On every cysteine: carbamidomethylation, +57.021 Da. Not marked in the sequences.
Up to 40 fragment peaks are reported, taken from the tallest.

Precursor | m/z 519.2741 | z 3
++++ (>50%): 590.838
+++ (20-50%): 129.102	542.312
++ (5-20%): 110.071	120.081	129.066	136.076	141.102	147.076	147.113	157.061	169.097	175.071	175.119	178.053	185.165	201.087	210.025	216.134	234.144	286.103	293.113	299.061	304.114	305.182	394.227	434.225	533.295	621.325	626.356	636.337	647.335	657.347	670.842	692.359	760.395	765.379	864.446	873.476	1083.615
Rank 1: SKYEIAVETEMKK
Certainty: 99%
Modified residues: none
Molecular formula: C68H114N16O23S
Calculated mass: 1554.7963 Da
Share of listed intensity explained: 26%
Backbone bonds with an ion: 6 of 12
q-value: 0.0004
Protein's organism: Homo sapiens
Residues whose order the peaks leave open: S1-K2, Y3-I5, T9-K12
Annotation:
* 129.102 = y1-H2O
* 765.379 = y6
* 136.076 = immonium Y
* 692.359 = b6
* 636.337 = y5
* 147.113 = y1
* 864.446 = y7
* 670.842 = y11++
* 621.325 = b5
* 216.134 = b2

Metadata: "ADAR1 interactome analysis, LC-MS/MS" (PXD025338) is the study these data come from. The sample is from Homo sapiens. Recorded for this sample: strain: HEK-293T; material: cells. The digest was prepared with trypsin. The spectra come from Q Exactive, and fragmentation was by HCD.